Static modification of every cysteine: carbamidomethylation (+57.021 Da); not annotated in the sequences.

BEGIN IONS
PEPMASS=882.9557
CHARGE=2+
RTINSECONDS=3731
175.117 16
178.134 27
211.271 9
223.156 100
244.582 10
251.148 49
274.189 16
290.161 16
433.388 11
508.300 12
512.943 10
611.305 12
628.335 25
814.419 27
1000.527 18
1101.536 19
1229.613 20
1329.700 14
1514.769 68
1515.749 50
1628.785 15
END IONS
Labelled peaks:
* 175.117 = y1
* 274.189 = y2
* 628.335 = y5
* 814.419 = y6
* 1000.527 = y8
* 1229.613 = y10
* 1514.769 = y13
* 251.148 = b2
* 611.305 = y5-NH3
* 290.161 = b3-H2O
* 223.156 = a2
Ranking:
- HIGEVQTSVWPQEVR, high
PTMs: none | Chemical formula: C78H121N23O24 | Monoisotopic mass: 1763.8955 Da | Precursor error: +0.8 ppm | Intensity explained: 67% | Bonds covered: 7 of 14 | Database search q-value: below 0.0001 | Source protein: Aspartate--ammonia ligase (asnA, Q04IJ8) | Residues: 309-323 | Measured neutral mass: 1763.897 Da | Order not shown by the fragments: H1-I2, G3-V5, Q6-T7, S8-V9, P11-E13

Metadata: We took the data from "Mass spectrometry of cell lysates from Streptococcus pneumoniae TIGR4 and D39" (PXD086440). Species listed for the study: Streptococcus pneumoniae TIGR4 and Streptococcus pneumoniae D39. Cell lysates of Streptococcus pneumoniae strains TIGR4, a TIGR4 prp deletion mutant and D39 were fractionated by size-exclusion chromatography to identify an unknown protease. Protein bands from SDS-PAGE of the collected fractions were excised and identified by LC-MS/MS. The peptides result from digestion with trypsin. MS instrument: Q Exactive HF.